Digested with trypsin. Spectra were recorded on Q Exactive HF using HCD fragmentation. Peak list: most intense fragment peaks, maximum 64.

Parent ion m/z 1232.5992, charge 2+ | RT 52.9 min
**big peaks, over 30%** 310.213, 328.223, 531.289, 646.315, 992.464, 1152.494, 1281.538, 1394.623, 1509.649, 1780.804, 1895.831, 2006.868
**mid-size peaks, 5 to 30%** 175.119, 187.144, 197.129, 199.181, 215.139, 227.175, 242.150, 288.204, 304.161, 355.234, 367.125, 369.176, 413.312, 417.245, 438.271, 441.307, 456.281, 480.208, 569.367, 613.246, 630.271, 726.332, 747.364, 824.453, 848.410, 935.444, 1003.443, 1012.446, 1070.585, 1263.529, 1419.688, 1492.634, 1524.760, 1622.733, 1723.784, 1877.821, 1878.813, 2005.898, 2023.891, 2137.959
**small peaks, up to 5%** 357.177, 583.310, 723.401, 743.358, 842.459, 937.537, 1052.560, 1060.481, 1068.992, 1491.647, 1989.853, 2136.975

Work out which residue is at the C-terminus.
Residue: arginine (R).

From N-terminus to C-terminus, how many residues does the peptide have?
It contains 22 residues.

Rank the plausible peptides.
ITLLQN[+0.9840]GTIDIEC[+57.0215]GSTTN[+0.9840]NLER
Match probability: 95%

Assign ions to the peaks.
175.119 is y1; 187.144 is a2; 197.129 is b2-H2O; 199.181 is int(LL-CO); 215.139 is b2; 227.175 is int(LL); 242.150 is int(LQ); 304.161 is y2; 310.213 is b3-H2O; 328.223 is b3; 355.234 is int(LLQ); 357.177 is int(LQN[+0.9840]); 413.312 is a4; 417.245 is y3; 441.307 is b4; 456.281 is int(TLLQ); 531.289 is y4; 569.367 is b5; 646.315 is y5; 723.401 is b7-H2O; 747.364 is y6; 824.453 is b8-H2O; 842.459 is b8; 848.410 is y7; 935.444 is y8; 937.537 is b9-H2O; 992.464 is y9; 1003.443 is y18-H2O 2+; 1012.446 is y18 2+; 1052.560 is b10-H2O; 1060.481 is y19-NH3 2+; 1068.992 is y19 2+; 1152.494 is y10; 1263.529 is y11-H2O; 1281.538 is y11; 1394.623 is y12; 1491.647 is y13-H2O; 1492.634 is y13-NH3; 1509.649 is y13; 1622.733 is y14; 1723.784 is y15; 1780.804 is y16; 1877.821 is y17-H2O; 1878.813 is y17-NH3; 1895.831 is y17; 2006.868 is y18-NH3; 2023.891 is y18; 2136.975 is y19

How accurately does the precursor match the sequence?
The m/z should be 1232.5972 in theory, so the error is +1.6 ppm.

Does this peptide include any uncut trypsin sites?
None were missed.